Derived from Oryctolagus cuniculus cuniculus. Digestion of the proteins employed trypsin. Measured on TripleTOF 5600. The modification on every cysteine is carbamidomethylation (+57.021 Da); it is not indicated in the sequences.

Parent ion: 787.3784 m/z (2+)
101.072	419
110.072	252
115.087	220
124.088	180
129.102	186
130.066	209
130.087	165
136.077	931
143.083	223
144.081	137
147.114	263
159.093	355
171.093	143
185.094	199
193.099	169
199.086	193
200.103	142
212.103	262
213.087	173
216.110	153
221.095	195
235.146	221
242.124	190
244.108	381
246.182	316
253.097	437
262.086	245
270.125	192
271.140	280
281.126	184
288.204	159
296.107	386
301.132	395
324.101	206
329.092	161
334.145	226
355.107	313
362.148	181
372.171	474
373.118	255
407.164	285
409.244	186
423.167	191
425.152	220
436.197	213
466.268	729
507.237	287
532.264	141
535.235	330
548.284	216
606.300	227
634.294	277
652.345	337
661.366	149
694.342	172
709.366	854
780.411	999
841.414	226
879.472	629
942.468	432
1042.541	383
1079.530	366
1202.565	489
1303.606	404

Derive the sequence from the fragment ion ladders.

Given a precursor m/z of 787.3784 and a charge of 2+, the neutral mass equals 1572.742 Da.

Stepping through the y ions from the C-terminus, beginning from water plus a proton (19.018):
y1 147.114: +128.096 = K
y2 246.182: +99.068 = V
y3 409.244: +163.062 = Y
y4 466.268: +57.024 = G
y5 652.345: +186.077 = W
y6 709.366: +57.021 = G
y7 780.411: +71.045 = A
y8 879.472: +99.061 = V
y9 1042.541: +163.069 = Y
y10 1202.565: +160.024 = C(+57.02)
y11 1303.606: +101.041 = T
Spacing between the final y ion and MH+: 270.14 = a gap that fits N + R (order open)

The b-ion series, read from the N-terminus, with a start of 1.007 (one proton):
b2 143.083: +142.076 = tentatively A + A
b3 271.140: +128.057 = Q

These singly charged ions give only part of the sequence: [gap 142.076]QTCYVAGWGYVK.

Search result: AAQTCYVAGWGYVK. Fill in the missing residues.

- AA: calculated 142.074, observed 142.076
Total: 1572.739 Da calculated, 1572.742 Da from the precursor.

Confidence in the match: 99%
Fragment assignments:
101.072: imm Q
115.087: a2
129.102: y1-H2O
130.087: y1-NH3
136.077: imm Y
143.083: b2
147.114: y1
159.093: imm W
200.103: int AQ
244.108: int GW
246.182: y2
262.086: int TC
271.140: b3
296.107: int CY-CO
301.132: int GWG
324.101: int CY
409.244: y3
423.167: int CYV
425.152: int TCY
466.268: y4
652.345: y5
709.366: y6
780.411: y7
879.472: y8
1042.541: y9
1202.565: y10
1303.606: y11